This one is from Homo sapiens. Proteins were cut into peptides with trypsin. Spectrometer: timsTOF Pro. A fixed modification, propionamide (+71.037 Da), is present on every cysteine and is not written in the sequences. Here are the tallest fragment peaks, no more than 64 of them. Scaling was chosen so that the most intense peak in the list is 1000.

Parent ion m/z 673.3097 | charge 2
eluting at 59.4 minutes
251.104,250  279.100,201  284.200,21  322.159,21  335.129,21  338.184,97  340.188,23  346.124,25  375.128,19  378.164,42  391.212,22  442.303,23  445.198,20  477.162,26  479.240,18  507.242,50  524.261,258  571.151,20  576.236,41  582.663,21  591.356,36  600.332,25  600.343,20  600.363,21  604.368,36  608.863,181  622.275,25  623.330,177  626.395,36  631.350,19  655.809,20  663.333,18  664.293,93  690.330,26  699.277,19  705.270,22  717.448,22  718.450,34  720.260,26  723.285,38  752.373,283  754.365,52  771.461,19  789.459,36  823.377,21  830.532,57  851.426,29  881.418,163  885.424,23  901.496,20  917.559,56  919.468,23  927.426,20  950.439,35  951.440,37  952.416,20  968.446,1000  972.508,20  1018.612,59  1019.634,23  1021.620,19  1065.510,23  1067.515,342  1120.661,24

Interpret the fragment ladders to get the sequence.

For precursor m/z 673.3097 and charge 2+: neutral mass 1344.605 Da.

y fragments, read from the C-terminus, starting with one water and one proton (19.018):
y2 338.184: +319.166 = tentatively R + Y, order unknown
y3 524.261: +186.077 = W
y4 623.330: +99.069 = V
y5 752.373: +129.043 = E
y6 881.418: +129.045 = E
y7 968.446: +87.028 = S
y8 1067.515: +99.069 = V
From the final y ion to the whole peptide (MH+): 278.10 = tentatively D + Y, or F + M, order unknown

b ions read from the N-terminal end; the starting point is a proton (1.007):
b2 279.100: +278.093 = tentatively D + Y, or F + M, or M + M(+15.99), order unknown
b3 378.164: +99.064 = V
b(n) 723.285: +345.121 = unidentified residues

Combined: <278.093>VSEEVW<319.166>. These steps give only the mass of each gap.

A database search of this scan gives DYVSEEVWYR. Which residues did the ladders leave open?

- DY: calculated 278.090, observed 278.093
- YR: calculated 319.164, observed 319.166
Whole peptide: calculated 1344.599 Da, measured 1344.605.

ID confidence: confident, 99%
Marked peaks:
* 251.104 = a2
* 279.100 = b2
* 338.184 = y2
* 346.124 = SEE internal
* 378.164 = b3
* 507.242 = y3-NH3
* 524.261 = y3
* 576.236 = b5-H2O
* 623.330 = y4
* 705.270 = b6-H2O
* 723.285 = b6
* 752.373 = y5
* 881.418 = y6
* 950.439 = y7-H2O
* 951.440 = y7-H2O isotope
* 968.446 = y7
* 1067.515 = y8